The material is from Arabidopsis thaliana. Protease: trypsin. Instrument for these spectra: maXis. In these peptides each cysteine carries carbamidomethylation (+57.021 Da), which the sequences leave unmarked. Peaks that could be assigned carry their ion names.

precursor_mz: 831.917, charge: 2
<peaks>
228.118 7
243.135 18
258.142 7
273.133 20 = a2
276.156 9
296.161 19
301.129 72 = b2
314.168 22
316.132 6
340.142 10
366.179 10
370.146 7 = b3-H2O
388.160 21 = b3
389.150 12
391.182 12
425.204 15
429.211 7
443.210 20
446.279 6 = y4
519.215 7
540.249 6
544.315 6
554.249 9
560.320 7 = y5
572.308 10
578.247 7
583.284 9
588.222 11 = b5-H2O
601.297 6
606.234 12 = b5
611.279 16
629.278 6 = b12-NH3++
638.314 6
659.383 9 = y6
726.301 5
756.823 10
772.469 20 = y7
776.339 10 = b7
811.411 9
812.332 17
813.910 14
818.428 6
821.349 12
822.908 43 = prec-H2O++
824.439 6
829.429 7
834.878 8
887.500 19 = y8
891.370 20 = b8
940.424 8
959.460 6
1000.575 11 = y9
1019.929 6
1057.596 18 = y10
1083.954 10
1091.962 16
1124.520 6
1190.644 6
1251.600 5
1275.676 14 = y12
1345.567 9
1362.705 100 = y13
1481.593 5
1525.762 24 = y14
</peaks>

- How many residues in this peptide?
  15 residues long.

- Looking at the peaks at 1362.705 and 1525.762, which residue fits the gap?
  Between the peaks lies a gap of 163.057, matching tyrosine (Y), for which the residue mass is 163.063.

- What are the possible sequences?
  HYSSMGLDLVNGTIR (0.99)

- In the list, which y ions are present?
  y4, y5, y6, y7, y8, y9, y10, y12, y13 and y14.